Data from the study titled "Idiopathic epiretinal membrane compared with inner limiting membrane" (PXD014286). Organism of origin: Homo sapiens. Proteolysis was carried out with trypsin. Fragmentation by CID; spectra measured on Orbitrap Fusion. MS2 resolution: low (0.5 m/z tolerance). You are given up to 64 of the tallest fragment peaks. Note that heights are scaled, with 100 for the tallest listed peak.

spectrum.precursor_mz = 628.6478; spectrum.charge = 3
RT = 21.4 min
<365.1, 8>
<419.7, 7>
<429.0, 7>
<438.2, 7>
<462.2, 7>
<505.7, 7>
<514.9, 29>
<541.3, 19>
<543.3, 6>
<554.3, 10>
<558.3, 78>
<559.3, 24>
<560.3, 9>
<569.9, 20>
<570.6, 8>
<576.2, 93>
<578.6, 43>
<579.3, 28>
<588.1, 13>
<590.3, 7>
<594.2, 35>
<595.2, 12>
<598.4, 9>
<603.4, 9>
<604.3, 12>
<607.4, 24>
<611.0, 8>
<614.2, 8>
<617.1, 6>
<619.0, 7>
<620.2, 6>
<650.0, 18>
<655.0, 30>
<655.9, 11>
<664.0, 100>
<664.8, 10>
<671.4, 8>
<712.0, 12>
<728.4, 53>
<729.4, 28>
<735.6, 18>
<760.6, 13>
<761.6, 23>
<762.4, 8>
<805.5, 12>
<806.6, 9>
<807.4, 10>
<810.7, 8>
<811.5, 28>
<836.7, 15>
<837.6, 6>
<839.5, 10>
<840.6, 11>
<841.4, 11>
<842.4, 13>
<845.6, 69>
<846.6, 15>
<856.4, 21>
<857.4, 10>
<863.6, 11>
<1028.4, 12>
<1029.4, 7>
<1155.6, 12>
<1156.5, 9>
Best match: GHP[Oxidation]GPP[Oxidation]GPP[Oxidation]GEQGLP[Oxidation]GLAGK
Est. probability: 70%
Not ruled out: nothing close
Neutral mass: 1882.922 Da
Peaks accounted for:
| m/z | ion |
|---|---|
| 664.0 | b14(2+) |
| 558.3 | y6 |
| 845.6 | y18(2+) |
| 728.4 | y8 |
| 578.6 | b12(2+) or y12(2+) |
| 655.0 | y14(2+) or b14-H2O(2+) |
| 514.9 | b11(2+) |
| 729.4 | y8 M+1 |
| 559.3 | y6 M+1 |
| 607.4 | b13(2+) |
| 856.4 | y9 |
| 760.6 | y16(2+) |
| 842.4 | b9 |
| 712.0 | y15(2+) |
| 805.5 | b17(2+) |
| 1028.4 | b11 |
| 1155.6 | y12 |
| 839.5 | y9-NH3 |
| 857.4 | y9 M+1 |
| 598.4 | b13-H2O(2+) |
| 614.2 | b7-H2O |
| 671.4 | y7 |
| 365.1 | b4 |
| 1029.4 | b11 M+1 |
| 462.2 | b5 |
| 505.7 | b11-H2O(2+) |
| 429.0 | y9(2+) |